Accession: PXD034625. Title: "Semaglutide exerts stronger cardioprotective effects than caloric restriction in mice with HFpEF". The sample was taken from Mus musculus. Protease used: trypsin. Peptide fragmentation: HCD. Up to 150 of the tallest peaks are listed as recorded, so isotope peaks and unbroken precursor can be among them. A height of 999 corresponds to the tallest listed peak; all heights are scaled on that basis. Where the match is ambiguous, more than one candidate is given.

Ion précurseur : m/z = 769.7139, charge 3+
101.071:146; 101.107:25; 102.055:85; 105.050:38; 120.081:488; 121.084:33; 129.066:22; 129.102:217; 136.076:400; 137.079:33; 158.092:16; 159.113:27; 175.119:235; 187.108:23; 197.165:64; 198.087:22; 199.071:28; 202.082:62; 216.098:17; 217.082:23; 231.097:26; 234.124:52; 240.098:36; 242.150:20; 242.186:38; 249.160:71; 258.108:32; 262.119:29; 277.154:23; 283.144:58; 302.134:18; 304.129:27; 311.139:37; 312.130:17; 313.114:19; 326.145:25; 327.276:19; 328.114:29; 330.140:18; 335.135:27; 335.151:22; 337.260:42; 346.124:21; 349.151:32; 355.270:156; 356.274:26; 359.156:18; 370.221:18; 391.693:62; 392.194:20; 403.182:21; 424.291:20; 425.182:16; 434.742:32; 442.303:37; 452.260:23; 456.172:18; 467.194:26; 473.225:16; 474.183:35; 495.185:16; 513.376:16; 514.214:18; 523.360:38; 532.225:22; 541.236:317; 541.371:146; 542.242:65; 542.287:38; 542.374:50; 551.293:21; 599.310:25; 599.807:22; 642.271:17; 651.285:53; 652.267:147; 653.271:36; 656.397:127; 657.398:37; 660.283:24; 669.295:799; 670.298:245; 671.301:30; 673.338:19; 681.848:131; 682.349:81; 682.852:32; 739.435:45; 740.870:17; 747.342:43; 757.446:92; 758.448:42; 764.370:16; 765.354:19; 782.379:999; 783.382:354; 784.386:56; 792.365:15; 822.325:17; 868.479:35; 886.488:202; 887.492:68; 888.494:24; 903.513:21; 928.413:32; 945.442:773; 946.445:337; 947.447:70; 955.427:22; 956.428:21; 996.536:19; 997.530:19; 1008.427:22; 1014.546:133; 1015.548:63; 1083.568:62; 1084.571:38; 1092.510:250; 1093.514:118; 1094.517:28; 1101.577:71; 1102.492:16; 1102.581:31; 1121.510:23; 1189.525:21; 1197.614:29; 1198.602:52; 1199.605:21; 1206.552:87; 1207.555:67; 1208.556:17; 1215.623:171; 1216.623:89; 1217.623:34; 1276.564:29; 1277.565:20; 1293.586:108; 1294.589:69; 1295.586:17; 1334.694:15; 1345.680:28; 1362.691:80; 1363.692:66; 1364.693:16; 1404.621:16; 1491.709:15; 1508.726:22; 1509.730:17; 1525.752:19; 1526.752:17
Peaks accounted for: y1 +R (175.119), y5 (541.236), y6 +Q (669.295), y6²⁺ (335.151), y7 +L (782.379), y7²⁺ (391.693), y8 +Y (945.442), y8²⁺ (473.225), y9 +F (1092.510), y10 +N (1206.552), y11 +S (1293.586), b2 +KL (242.186), b3 +I (355.270), b4 +S (442.303), b5 +V (541.371), b6 +D (656.397), b7 +T (757.446), b8 +E (886.488), b9 +Q (1014.546), b10 +S (1101.577), b10²⁺ (551.293), b11 +N (1215.623), b12 +F (1362.691), b12²⁺ (681.848), b13 +Y (1525.752), y1-NH3 (158.092), y5-H2O²⁺ (262.119), y6-H2O (651.285), y6-NH3 (652.267), y6-H2O²⁺ (326.145), y7-H2O (764.370), y7-NH3 (765.354), y8-NH3 (928.413), y10-NH3 (1189.525), y11-NH3 (1276.564), y12-NH3 (1404.621), b3-H2O (337.260), b4-H2O (424.291), b5-H2O (523.360), b7-H2O (739.435), b7-H2O²⁺ (370.221), b8-H2O (868.479), b8-H2O²⁺ (434.742), b9-H2O (996.536), b10-H2O (1083.568), b10-H2O²⁺ (542.287), b11-H2O (1197.614), b11-NH3 (1198.602), b11-H2O²⁺ (599.310), b12-NH3²⁺ (673.338), b13-NH3 (1508.726), a1 (101.107), a3 (327.276), a5 (513.376), a12 (1334.694), internal-SV-CO (159.113), internal-SV (187.108), internal-QS-H2O (198.087), internal-DT-H2O (199.071), internal-SN (202.082), internal-QS (216.098), internal-DT (217.082), internal-TE (231.097), internal-EQ-H2O (240.098), internal-LQ (242.150), internal-YL-CO (249.160), internal-EQ (258.108), internal-YL (277.154), internal-FY-CO (283.144), internal-SVD (302.134), internal-FY (311.139), internal-QSN-H2O (312.130), internal-DTE-H2O (328.114), internal-QSN (330.140), internal-DTE (346.124), internal-SNF (349.151), internal-TEQ (359.156), internal-SVDT (403.182), internal-NFY (425.182), internal-DTEQ (474.183), immonium Q (101.071), immonium E (102.055), immonium F (120.081), immonium Y (136.076), immonium F 13C (121.084), immonium Y 13C (137.079), b3 13C (356.274), y7²⁺ 13C (392.194), y5 13C (542.242), b5 13C (542.374), b11-H2O²⁺ 13C (599.807), y6-NH3 13C (653.271), b6 13C (657.398), y6 13C (670.298), y6 13C2 (671.301), b12²⁺ 13C (682.349), b12²⁺ 13C2 (682.852), b7 13C (758.448), y7 13C (783.382), y7 13C2 (784.386), b8 13C (887.492), b8 13C2 (888.494), y8 13C (946.445), y8 13C2 (947.447), b9-H2O 13C (997.530), b9 13C (1015.548), b10-H2O 13C (1084.571), y9 13C (1093.514), y9 13C2 (1094.517), b10 13C (1102.581), b11-NH3 13C (1199.605), y10 13C (1207.555), y10 13C2 (1208.556), b11 13C (1216.623), b11 13C2 (1217.623), y11-NH3 13C (1277.565), y11 13C (1294.589), y11 13C2 (1295.586), b12 13C (1363.692), b12 13C2 (1364.693), b13-NH3 13C (1509.730), b13 13C (1526.752)
First choice: KLISVDTEQSNFYLQN(-17.03)GPDR
Estimated confidence: likely